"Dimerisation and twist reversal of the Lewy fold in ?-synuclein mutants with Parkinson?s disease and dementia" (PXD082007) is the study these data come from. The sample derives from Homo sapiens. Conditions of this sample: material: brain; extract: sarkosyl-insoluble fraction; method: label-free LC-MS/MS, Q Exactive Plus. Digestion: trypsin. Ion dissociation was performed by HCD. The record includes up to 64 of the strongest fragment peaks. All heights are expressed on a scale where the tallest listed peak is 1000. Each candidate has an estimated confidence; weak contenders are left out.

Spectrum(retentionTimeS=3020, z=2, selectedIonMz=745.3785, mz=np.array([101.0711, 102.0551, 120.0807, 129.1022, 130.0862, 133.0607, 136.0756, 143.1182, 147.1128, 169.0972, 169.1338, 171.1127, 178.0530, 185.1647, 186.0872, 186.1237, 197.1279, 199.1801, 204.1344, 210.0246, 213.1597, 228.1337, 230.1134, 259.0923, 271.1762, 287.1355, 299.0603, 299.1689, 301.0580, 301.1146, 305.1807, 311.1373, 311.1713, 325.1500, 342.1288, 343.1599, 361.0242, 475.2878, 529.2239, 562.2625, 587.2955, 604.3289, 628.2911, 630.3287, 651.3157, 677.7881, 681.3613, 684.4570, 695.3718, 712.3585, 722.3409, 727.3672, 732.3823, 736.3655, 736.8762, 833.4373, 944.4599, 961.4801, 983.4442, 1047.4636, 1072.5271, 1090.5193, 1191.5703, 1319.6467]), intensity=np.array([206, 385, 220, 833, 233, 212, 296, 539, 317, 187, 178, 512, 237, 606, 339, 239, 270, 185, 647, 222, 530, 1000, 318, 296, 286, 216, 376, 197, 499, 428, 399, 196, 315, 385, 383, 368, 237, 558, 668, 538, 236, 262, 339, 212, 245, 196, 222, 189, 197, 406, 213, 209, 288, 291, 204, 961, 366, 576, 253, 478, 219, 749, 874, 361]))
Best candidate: GLGATEQTQEGLTGK
Confidence in the match: secure
Also possible: none found
Calculated monoisotopic mass: 1488.7420 Da; Explained intensity: 52%; Cleavages seen: 12 of 14; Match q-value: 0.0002; Protein: Protein bassoon (BSN, Q9UPA5); Protein's organism: Homo sapiens; Order not fixed by the main ion series: G1-L2, G11-L12
What each peak is: 147.11 [y(1)], 204.13 [y(2)], 305.18 [y(3)], 475.29 [y(5)], 604.33 [y(6)], 732.38 [y(7)], 833.44 [y(8)], 961.48 [y(9)], 1090.52 [y(10)], 1191.57 [y(11)], 1319.65 [y(13)], 171.11 [b(2)], 228.13 [b(3)], 299.17 [b(4)], 129.10 [y(1)-H2O], 130.09 [y(1)-NH3], 186.12 [y(2)-H2O], 587.30 [y(6)-NH3], 944.46 [y(9)-NH3], 1072.53 [y(10)-H2O], 651.32 [y(13)-H2O^2+], 143.12 [a(2)], 271.18 [a(4)], 736.37 [precursor-H2O^2+], 736.88 [precursor-NH3^2+], 230.11 [int QT], 101.07 [immonium Q], 102.06 [immonium E]